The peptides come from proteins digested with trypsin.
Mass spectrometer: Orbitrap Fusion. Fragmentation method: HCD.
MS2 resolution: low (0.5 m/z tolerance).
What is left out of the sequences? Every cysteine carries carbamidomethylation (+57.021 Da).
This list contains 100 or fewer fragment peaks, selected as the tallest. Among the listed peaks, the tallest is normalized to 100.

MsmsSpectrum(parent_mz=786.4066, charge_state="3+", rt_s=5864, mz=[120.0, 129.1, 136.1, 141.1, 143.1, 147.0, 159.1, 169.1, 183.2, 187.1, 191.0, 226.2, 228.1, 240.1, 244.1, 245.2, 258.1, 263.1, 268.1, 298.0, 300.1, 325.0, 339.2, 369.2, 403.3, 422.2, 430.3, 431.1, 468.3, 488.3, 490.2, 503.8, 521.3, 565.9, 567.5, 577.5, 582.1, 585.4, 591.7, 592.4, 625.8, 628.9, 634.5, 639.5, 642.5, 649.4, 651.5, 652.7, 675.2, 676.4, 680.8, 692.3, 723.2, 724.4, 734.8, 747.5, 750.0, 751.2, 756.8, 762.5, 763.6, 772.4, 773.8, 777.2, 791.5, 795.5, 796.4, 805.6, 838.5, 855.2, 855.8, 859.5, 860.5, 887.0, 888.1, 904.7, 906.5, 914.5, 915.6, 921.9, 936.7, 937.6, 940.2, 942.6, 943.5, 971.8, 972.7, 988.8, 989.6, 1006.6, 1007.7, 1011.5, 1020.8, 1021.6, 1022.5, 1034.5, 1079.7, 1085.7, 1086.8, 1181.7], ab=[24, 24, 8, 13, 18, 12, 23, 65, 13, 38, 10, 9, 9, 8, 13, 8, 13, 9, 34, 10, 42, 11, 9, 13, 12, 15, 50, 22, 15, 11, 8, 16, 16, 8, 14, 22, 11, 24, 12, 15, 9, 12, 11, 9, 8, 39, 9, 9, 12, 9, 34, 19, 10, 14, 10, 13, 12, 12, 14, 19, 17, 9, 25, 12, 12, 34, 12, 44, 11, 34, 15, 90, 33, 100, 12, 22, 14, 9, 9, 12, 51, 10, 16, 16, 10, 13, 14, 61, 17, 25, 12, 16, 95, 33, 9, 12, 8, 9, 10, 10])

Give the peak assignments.
120.0 [Imm-F]; 136.1 [Imm-Y]; 147.0 [y1]; 159.1 [a2]; 187.1 [b2]; 300.1 [b3-18]; 422.2 [y3]; 430.3 [y8^2+]; 468.3 [b5-18]; 521.3 [y4]; 585.4 [b6]; 592.4 [y5]; 649.4 [y6]; 680.8 [y19^3+]; 750.0 [b14^2+]; 762.5 [y7]; 777.2 [y14^2+]; 805.6 [y15^2+]; 855.2 [b16^2+]; 859.5 [y8]; 860.5 [y8 M+1]; 887.0 [y16^2+]; 936.7 [y17^2+]; 1006.6 [y9]; 1007.7 [y9 M+1]; 1020.8 [y19^2+]

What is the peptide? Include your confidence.
VSMPAVYGGFVDKFPLGAVM[Oxidation]QK
Assignment confidence: 99%

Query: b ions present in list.
b2, b6, b14 and b16.